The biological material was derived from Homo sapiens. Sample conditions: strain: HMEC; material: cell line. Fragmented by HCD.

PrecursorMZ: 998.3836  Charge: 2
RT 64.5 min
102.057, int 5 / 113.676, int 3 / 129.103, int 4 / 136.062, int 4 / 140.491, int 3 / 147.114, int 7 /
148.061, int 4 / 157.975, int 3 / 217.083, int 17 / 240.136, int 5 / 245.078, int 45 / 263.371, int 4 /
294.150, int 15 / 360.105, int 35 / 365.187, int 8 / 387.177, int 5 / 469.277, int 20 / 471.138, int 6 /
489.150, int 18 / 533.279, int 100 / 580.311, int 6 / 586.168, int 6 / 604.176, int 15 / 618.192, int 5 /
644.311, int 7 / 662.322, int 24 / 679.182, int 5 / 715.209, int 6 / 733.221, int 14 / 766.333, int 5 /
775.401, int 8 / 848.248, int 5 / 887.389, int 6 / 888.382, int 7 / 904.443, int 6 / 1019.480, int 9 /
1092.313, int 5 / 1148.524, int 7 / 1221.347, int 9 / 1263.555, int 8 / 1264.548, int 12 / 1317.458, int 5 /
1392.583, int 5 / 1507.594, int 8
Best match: DEDEDEDEDEIEPAAM[+15.9949]K
Certainty: 99%
Molecular formula: C78H118N18O41S; Share of listed intensity explained: 87%; Bonds covered: 14 of 16; Organism: Homo sapiens
Interpreted peaks: 533.279: y5 | 245.078: b2 | 360.105: b3 | 662.322: y6 | 469.277: y5-CH4SO | 489.150: b4 | 217.083: a2 | 604.176: b5 | 294.150: y2 | 733.221: b6 | 1264.548: y11+i | 1019.480: y9 | 1221.347: b10 | 775.401: y7 | 365.187: y3 | 1507.594: y13 | 1263.555: y11 | 644.311: y6-H2O | 147.114: y1 | 1148.524: y10 | 904.443: y8 | 471.138: b4-H2O | 715.209: b6-H2O | 586.168: b5-H2O | 1392.583: y12 | 1092.313: b9 | 240.136: PAA internal | 102.057: Imm-E | 848.248: b7 | 129.103: y1-H2O